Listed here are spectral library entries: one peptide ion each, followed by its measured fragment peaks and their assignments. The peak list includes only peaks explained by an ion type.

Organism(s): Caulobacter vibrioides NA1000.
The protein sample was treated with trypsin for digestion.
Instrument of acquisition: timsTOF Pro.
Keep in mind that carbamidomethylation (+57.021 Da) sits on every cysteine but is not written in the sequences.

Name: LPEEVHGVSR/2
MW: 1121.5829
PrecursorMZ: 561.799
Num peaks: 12
361.218 4 y(3)
447.725 5 y(8)-H2O^2+
455.215 11 internal PEEV
469.230 7 b(4)
555.300 27 y(5)
568.295 6 b(5)
654.364 15 y(6)
705.353 3 b(6)
783.407 7 y(7)
861.446 3 b(8)
912.448 29 y(8)
1009.504 100 y(9)
Match confidence: confident